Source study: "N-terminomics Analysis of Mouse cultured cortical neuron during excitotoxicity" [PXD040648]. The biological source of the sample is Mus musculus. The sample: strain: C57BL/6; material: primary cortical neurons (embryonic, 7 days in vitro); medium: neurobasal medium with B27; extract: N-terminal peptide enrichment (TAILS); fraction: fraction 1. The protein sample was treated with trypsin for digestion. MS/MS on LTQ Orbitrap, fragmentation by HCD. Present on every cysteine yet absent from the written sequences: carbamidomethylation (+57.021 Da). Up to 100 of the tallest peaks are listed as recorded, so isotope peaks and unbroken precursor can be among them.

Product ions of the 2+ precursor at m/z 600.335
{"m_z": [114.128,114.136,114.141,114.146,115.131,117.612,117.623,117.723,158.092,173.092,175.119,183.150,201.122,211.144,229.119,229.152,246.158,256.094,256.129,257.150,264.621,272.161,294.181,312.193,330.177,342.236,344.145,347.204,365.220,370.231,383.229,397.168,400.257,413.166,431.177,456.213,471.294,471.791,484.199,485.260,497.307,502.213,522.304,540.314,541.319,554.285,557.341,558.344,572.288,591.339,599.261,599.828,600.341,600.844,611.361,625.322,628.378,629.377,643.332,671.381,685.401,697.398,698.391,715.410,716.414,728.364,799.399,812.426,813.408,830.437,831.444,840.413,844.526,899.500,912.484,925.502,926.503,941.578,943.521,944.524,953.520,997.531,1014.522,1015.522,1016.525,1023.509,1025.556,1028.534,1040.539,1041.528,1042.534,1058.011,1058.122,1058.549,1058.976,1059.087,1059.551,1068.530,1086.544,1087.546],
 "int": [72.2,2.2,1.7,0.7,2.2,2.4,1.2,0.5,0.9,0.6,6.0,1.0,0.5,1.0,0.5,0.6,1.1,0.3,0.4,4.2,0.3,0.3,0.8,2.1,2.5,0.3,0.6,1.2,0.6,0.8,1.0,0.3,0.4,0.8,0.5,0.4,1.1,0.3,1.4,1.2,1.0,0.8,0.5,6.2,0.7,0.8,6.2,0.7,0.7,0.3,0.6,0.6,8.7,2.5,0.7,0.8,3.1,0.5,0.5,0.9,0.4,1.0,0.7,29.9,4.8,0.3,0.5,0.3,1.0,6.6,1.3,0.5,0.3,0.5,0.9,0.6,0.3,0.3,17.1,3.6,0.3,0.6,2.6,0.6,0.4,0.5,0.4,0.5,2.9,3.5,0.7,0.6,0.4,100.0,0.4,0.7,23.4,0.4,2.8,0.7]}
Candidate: (me2)-LDIDSAPITAR (prob. 90%)
Molecular formula: C52H90N14O18; Monoisotopic mass: 1198.6558 Da; Bonds covered: 9 of 10; Source protein: Pyruvate kinase PKM (Pkm, P52480); Species: Mus musculus; Neutral mass: 1198.655 Da
Matched peaks:
- y1, 175.119
- y2, 246.158
- y3, 347.204
- y5, 557.341
- y6, 628.378
- y7, 715.410
- y8, 830.437
- y9, 943.521
- y10, 1058.549
- b2, 257.150
- b3, 370.231
- b4, 485.260
- b5, 572.288
- b6, 643.332
- b10, 1025.556
- y1-NH3, 158.092
- y3-NH3, 330.177
- y5-NH3, 540.314
- y7-H2O, 697.398
- y7-NH3, 698.391
- y8-H2O, 812.426
- y8-NH3, 813.408
- y9-H2O, 925.502
- y10-H2O, 1040.539
- y10-NH3, 1041.528
- b5-H2O, 554.285
- b6-H2O, 625.322
- a1, 114.128
- a2, 229.152
- a3, 342.236
- internal TA, 173.092
- internal PI-CO, 183.150
- internal DI-CO, 201.122
- internal PI, 211.144
- internal DI, 229.119
- internal SAP, 256.129
- internal PIT-H2O, 294.181
- internal PIT, 312.193
- internal DID, 344.145
- internal APIT, 383.229
- internal DIDS, 431.177
- y5-NH3 isotope, 541.319
- y5 isotope, 558.344
- y6 isotope, 629.377
- y7 isotope, 716.414
- y8 isotope, 831.444
- y9-H2O isotope, 926.503
- y9 isotope, 944.524
- y10-NH3 isotope, 1042.534
- y10 isotope, 1059.551